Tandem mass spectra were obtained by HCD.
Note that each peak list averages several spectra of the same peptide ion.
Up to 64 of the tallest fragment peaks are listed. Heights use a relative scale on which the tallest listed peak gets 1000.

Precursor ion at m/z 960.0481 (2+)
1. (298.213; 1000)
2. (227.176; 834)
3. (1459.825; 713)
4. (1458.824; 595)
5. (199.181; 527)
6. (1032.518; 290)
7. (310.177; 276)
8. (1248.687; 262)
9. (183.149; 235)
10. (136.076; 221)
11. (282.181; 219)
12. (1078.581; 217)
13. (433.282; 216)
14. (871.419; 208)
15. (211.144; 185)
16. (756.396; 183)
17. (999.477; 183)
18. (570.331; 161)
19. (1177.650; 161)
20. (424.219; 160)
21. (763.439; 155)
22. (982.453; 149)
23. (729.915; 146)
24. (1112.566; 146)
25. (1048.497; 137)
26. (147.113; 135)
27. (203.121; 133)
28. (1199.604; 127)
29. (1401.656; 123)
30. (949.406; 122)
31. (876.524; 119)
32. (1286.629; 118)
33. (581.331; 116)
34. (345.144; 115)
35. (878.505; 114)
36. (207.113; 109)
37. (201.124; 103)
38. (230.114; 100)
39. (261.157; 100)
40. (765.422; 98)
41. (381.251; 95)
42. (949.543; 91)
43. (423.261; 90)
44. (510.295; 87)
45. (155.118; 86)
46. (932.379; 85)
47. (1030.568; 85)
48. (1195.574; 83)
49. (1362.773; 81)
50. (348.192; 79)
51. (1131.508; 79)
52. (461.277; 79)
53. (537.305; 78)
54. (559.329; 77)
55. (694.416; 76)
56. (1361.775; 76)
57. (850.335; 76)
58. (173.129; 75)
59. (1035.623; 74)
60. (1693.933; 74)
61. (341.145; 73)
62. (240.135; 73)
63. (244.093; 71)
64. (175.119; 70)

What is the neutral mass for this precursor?
Using (m/z − 1.00728) × 2, the mass is 1918.082 Da.

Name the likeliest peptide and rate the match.
1. LIAYPIAVEALS(fo)LIYNK: high, 99%

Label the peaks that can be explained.
Imm-Y 136.076, y_1+ 147.113, internal-PI-CO 183.149, a_2+ 199.181, internal-PI 211.144, b_2+ 227.176, y_2+ 261.157, internal-PIA 282.181, b_3+ 298.213, internal-IAY 348.192, internal-PIAV 381.251, y_3+ 424.219, a_4+ 433.282, b_4+ 461.277, internal-PIAVE 510.295, y_4+ 537.305, internal-PIAVEA 581.331, y_13++ 729.915, y_6+ 765.422, y_7+ 878.505, y_8+ 949.543, y_9+ 1078.581, y_10+ 1177.650, y_11+ 1248.687, y_12+ 1361.775, y_12+ M+1 1362.773, y_13+ 1458.824, y_13+ M+1 1459.825